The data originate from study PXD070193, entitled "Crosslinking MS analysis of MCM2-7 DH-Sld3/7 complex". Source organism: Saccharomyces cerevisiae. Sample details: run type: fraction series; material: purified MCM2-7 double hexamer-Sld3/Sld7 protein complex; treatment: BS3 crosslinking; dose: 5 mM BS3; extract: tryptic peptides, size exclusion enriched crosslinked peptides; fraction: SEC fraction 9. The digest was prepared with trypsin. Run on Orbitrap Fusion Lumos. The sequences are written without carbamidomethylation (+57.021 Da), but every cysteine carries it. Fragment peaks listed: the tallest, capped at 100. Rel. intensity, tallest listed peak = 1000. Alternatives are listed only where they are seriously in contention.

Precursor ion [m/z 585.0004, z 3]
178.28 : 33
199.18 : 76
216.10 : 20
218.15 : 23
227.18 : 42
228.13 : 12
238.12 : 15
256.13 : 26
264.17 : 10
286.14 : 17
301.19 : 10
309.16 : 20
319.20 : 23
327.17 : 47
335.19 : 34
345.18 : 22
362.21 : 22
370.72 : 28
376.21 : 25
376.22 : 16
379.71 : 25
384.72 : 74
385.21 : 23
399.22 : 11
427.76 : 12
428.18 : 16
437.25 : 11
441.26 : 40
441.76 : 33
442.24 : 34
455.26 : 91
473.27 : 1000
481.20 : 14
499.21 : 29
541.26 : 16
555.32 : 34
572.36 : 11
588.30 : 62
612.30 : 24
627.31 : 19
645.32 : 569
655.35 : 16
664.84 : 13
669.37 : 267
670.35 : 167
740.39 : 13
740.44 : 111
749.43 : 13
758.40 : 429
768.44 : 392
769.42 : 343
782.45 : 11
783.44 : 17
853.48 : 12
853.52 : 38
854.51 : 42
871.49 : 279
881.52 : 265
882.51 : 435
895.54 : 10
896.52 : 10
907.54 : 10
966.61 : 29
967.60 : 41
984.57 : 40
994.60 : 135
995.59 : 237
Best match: LRGDIN[Deamidated]VLLLGDPGTAK [about even, 45%] / IRGDIN[Deamidated]VLLLGDPGTAK [about even, 45%]
Observed mass: 1751.979 Da
Peak annotations (best match): 218.15 [y2 +AK] | 319.20 [y3 +T] | 376.22 [y4 +G] | 473.27 [y5 +P] | 588.30 [y6 +D] | 645.32 [y7 +G] | 758.40 [y8 +L] | 379.71 [y8^2] | 871.49 [y9 +L] | 984.57 [y10 +L] | 442.24 [b4] | 555.32 [b5 +I] | 670.35 [b6 +N[Deamidated]] | 769.42 [b7 +V] | 385.21 [b7^2] | 882.51 [b8 +L] | 441.76 [b8^2] | 995.59 [b9 +L] | 301.19 [y3-H2O] | 455.26 [y5-H2O] | 228.13 [y5-H2O^2] | 286.14 [y6-NH3^2] | 627.31 [y7-H2O] | 740.39 [y8-H2O] | 853.48 [y9-H2O] | 327.17 [b6-NH3^2] | 376.21 [b7-H2O^2] | 854.51 [a8] | 967.60 [a9] | 199.18 [int(LL-CO)] | 227.18 [int(LL)] | 238.12 [int(PGT-H2O)] | 256.13 [int(PGT)] | 399.22 [int(LLGD)]